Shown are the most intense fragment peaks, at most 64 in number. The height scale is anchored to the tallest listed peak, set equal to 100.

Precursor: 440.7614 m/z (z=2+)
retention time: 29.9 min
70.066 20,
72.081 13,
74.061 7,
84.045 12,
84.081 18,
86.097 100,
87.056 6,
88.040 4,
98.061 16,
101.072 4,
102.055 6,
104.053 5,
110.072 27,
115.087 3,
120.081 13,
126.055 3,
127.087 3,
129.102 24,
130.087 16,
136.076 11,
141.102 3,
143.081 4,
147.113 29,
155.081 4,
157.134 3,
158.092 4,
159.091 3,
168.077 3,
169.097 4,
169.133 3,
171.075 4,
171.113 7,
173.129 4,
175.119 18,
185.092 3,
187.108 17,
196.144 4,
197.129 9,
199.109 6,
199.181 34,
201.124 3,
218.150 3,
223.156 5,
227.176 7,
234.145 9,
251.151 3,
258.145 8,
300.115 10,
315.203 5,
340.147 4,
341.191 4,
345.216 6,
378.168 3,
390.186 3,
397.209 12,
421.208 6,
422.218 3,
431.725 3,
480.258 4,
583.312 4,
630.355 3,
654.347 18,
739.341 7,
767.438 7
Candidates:
* LLAK[Carboxymethyl]YSK (confidence 75%)
* another sequence or form (confidence 25%)
Peaks accounted for: 84.081 imm(K-NH3) | 86.097 imm(L/I) | 129.102 y1-H2O | 130.087 y1-NH3 | 136.076 imm(Y) | 147.113 y1 | 199.181 a2 | 227.176 b2 | 234.145 y2 | 258.145 internal AK[Carboxymethyl] | 397.209 y3 | 421.208 internal AK[Carboxymethyl]Y | 583.312 y4 | 630.355 b5-NH3 | 654.347 y5 | 767.438 y6

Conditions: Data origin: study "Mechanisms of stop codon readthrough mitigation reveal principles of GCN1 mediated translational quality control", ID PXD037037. Species in the dataset: Caenorhabditis elegans and Homo sapiens. enzyme=trypsin. The peptide ions were fragmented by HCD; the mass spectrometer was Q Exactive HF.